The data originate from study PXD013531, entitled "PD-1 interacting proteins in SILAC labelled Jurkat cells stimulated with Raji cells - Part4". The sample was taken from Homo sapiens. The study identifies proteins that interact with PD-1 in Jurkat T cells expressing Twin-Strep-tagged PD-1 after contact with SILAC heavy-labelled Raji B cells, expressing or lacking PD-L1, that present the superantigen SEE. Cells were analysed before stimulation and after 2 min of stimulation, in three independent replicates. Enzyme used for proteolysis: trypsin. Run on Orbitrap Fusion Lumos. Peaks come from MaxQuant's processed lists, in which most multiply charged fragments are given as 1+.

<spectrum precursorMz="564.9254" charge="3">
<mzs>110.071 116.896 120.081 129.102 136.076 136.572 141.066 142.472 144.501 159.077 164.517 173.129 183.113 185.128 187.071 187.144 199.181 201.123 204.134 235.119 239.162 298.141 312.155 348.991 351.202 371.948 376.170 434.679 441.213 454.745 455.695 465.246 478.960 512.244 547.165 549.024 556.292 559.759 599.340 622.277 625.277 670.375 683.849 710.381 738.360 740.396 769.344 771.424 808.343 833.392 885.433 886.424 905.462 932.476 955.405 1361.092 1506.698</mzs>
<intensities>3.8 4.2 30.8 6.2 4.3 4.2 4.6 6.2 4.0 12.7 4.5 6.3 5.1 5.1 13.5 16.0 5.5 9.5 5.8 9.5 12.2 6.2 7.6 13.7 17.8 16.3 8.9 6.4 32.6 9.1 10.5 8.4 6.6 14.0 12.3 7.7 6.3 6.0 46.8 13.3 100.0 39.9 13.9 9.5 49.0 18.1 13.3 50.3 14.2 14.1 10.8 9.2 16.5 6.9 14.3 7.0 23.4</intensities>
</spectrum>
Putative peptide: ADPHC[Carbamidomethyl]LNFLC[Carbamidomethyl]NFGK - very high, 99%
Mods: carbamidomethylation on C5 and carbamidomethylation on C10
Molecular formula: C74H109N21O21S2
Calculated monoisotopic mass: 1691.7548 Da
Share of listed intensity explained: 40%
Bonds covered: 7 of 13
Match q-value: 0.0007
Source protein: Integrin alpha-4 (ITGA4, P13612)
Taxon: Homo sapiens
Explained peaks: [(625.277, "y5"), (738.360, "y6"), (120.081, "immonium F"), (1506.698, "y12"), (351.202, "y3"), (955.405, "b8"), (808.343, "b7"), (187.071, "b2"), (622.277, "internal PHC[Carbamidomethyl]LN"), (769.344, "internal PHC[Carbamidomethyl]LNF"), (159.077, "a2"), (885.433, "y7"), (465.246, "y4"), (129.102, "y1-H2O"), (204.134, "y2"), (110.071, "immonium H")]